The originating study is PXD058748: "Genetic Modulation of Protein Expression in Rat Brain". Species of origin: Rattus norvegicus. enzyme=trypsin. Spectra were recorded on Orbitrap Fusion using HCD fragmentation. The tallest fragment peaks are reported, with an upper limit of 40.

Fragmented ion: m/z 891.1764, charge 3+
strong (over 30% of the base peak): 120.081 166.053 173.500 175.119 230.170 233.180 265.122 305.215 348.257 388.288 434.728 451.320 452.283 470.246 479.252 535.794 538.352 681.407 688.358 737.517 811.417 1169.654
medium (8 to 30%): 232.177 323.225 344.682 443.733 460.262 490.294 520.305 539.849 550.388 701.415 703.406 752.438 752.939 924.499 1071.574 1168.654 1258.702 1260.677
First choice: (+304.21)-FTEELFK(+304.21)PQELYSK(+304.21), 0.99
Chemical formula: C107[13C]21H198N20[15N]6O34 | Monoisotopic mass: 2670.5090 Da | Mass error: -0.6 ppm | Matched intensity: 31% | Measured neutral mass: 2670.507 Da
What each peak is: Imm-F = 120.081, intact tag = 305.215, y1 = 451.320, b1 = 452.283, y2 = 538.352, y3 = 701.415, b7^2+ = 752.438, b7^2+ iso1 = 752.939, b4 = 811.417, b5 = 924.499, b6 = 1071.574, y7 = 1168.654